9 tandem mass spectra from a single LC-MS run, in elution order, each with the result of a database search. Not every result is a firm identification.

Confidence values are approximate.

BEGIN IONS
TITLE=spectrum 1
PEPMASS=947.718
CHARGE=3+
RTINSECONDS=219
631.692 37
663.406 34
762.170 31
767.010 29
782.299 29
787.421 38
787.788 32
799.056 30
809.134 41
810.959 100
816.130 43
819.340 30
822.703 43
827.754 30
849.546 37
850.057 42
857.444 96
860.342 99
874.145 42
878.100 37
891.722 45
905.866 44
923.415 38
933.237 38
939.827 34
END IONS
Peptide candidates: none found

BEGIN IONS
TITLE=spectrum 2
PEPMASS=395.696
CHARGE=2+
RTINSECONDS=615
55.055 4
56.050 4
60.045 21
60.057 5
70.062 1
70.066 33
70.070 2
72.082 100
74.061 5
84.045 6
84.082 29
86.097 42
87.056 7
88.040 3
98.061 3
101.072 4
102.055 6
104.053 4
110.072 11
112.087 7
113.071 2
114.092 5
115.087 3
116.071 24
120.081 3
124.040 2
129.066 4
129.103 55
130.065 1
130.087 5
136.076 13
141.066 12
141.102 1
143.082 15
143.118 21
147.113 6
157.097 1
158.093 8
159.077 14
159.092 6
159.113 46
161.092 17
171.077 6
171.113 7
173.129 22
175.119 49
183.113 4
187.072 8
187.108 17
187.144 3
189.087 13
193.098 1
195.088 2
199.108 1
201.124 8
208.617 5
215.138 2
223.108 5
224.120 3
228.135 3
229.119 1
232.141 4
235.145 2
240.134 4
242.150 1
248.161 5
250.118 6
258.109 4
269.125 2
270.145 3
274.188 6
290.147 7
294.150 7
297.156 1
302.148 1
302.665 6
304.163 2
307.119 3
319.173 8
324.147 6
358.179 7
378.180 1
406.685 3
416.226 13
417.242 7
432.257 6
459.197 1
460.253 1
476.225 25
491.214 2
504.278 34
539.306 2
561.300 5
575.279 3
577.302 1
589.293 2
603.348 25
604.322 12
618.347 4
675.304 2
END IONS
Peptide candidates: not identified

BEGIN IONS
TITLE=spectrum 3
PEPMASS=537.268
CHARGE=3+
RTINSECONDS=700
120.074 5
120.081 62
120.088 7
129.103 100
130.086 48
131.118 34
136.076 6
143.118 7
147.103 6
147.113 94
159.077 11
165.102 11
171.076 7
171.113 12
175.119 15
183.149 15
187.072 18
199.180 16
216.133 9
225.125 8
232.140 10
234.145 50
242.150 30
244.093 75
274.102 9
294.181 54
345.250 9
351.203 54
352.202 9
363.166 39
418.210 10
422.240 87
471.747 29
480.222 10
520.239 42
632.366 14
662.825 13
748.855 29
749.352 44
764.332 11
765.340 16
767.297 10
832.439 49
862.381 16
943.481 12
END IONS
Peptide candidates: no peptide assigned

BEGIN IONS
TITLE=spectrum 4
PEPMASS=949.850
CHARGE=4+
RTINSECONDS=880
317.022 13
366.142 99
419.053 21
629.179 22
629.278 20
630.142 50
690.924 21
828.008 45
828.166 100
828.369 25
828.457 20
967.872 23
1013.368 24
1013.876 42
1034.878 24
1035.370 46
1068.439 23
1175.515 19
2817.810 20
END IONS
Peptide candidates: no peptide assigned

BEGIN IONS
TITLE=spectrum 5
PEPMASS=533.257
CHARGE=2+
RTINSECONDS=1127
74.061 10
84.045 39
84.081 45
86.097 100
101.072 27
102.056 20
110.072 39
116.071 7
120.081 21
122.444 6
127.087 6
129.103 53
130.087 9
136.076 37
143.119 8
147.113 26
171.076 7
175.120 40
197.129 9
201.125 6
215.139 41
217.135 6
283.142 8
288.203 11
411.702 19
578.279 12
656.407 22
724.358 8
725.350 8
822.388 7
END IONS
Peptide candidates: none found

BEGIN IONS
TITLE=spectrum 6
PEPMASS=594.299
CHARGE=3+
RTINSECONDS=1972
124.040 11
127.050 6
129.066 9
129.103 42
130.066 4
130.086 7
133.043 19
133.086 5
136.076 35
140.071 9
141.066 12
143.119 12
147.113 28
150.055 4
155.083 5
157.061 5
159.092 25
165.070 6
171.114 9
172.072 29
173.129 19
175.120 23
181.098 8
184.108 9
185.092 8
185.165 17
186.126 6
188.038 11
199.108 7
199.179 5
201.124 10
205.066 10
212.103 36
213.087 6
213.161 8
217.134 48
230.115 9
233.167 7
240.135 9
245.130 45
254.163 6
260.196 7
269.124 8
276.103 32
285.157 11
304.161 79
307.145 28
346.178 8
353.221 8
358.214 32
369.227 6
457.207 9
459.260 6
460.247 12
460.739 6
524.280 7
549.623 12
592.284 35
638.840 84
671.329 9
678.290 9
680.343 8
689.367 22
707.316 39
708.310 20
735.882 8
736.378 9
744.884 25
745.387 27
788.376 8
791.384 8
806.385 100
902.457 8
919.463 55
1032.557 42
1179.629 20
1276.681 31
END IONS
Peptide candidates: no reliable match

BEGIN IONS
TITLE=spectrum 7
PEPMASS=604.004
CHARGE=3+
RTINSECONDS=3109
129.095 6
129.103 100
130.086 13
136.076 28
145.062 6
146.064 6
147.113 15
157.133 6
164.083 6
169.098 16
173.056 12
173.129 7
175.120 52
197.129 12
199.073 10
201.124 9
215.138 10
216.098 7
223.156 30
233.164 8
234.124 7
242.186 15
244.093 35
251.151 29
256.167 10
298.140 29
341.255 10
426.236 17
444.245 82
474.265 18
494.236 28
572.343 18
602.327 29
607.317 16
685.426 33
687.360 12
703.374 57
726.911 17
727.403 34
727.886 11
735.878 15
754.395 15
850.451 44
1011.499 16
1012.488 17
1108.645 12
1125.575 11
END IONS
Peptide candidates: unknown

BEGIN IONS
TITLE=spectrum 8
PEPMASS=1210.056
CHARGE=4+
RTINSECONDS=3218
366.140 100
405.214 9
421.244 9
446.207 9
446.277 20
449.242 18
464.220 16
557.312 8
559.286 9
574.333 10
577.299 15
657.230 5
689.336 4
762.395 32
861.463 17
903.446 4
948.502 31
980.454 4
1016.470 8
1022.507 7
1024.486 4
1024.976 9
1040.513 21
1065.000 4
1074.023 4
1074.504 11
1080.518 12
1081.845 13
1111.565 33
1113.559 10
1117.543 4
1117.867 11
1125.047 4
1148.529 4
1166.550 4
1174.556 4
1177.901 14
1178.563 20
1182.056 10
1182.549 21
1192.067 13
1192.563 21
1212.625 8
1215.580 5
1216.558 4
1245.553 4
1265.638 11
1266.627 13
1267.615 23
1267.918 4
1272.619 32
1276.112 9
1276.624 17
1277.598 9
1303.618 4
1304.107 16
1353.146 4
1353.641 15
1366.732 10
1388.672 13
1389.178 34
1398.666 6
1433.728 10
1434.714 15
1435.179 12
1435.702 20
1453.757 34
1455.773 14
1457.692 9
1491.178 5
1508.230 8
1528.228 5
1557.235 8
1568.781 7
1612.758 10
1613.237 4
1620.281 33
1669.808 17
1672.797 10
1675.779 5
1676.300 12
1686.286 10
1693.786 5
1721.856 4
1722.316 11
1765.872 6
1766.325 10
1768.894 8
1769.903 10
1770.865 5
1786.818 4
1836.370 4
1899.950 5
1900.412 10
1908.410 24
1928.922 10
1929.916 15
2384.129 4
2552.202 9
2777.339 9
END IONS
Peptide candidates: no confident match

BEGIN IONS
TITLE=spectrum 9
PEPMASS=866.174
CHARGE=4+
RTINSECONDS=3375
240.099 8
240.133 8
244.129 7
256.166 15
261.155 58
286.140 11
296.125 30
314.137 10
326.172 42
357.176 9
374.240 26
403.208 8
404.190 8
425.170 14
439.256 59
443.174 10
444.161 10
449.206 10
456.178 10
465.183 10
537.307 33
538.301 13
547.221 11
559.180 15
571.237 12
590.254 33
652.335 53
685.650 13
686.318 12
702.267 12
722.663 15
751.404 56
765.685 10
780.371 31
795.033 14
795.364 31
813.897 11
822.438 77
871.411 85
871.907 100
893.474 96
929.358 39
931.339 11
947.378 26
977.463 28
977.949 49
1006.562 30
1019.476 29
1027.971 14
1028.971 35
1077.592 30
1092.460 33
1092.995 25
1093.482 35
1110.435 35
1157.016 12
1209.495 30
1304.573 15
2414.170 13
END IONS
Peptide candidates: unidentified

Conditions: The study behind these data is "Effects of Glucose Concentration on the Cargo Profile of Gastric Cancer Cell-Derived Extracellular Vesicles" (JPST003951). The material is from Mus musculus. The proteins were cleaved with trypsin. Mass spectrometer: Q Exactive.